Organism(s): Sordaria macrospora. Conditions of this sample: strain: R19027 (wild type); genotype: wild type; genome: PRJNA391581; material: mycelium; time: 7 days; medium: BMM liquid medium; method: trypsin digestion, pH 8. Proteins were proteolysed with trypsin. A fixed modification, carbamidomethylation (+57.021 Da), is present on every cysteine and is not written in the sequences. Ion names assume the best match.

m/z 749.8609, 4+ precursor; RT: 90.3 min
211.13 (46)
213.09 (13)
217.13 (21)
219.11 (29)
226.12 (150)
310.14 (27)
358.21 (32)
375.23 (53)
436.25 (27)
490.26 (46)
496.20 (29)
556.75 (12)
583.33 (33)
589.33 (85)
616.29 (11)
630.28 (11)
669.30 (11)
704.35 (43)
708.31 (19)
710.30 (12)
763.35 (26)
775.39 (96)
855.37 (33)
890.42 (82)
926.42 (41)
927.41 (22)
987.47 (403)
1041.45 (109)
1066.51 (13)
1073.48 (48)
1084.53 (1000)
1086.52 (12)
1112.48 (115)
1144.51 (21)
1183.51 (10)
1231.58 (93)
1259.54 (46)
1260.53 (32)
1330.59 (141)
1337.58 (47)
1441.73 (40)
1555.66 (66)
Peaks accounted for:
213.09  PD internal
219.11  b2
226.12  PQ internal
310.14  PPD internal
358.21  y3-NH3
375.23  y3
436.25  PQPL internal
490.26  y4
496.20  PPDAD internal
589.33  y5
616.29  y11++
630.28  b10++
704.35  y6
708.31  PFHYY internal
763.35  b6
775.39  y7
855.37  PFHYYF internal
890.42  y8
926.42  b7
987.47  y9
1066.51  y10-H2O
1073.48  b8
1084.53  y10
1144.51  b9
1231.58  y11
1259.54  b10
1330.59  b11
1441.73  y13
Candidate: AFPFHYYFADAPQPLFPPDADVDTVR, 99%
PTMs: none
Formula: C144H194N32O39
Matched intensity: 83%
Bonds covered: 17 of 25
Organism: Sordaria macrospora
Precursor neutral mass: 2995.414 Da
Order taken from the database: A1-F2, P3-Y6, P12-Q13, P14-L15, T24-R26